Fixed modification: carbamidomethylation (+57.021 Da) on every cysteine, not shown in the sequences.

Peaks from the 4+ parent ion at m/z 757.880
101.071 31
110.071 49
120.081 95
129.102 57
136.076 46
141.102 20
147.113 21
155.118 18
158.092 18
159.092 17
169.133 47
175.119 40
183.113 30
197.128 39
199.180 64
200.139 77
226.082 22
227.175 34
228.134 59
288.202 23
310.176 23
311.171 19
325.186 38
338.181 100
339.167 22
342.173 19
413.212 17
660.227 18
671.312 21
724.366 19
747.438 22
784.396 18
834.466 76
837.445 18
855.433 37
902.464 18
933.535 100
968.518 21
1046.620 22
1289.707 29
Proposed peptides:
#1 NLNAPVQPFEDPEHMKNVIALAFDYR	highly likely
Modifications: none | Molecular formula: C137H206N36O40S | Intensity explained: 54% | Organism: Homo sapiens | Order not shown by the fragments: N1-L2, P5-D11, P12-V18, A22-D24
Peaks accounted for:
| m/z | ion |
|---|---|
| 101.071 | immonium Q |
| 110.071 | immonium H |
| 120.081 | immonium F |
| 136.076 | immonium Y |
| 158.092 | y1-17 |
| 169.133 | internal PV-28 |
| 175.119 | y1 |
| 197.128 | internal PV |
| 200.139 | a2 |
| 228.134 | b2 |
| 325.186 | internal PVQ |
| 338.181 | y2 |
| 342.173 | b3 |
| 413.212 | b4 |
| 671.312 | y5 |
| 784.396 | y6 |
| 855.433 | y7 |
| 902.464 | y15^2+ |
| 968.518 | y8 |

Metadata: Taxonomy: Homo sapiens. Experimental condition: material: primary fibroblasts; treatment: untreated control; extract: cytoplasmic fraction; method: LC-MS/MS data-dependent, Q Exactive, label-free. Digestion: trypsin. Fragmentation | HCD.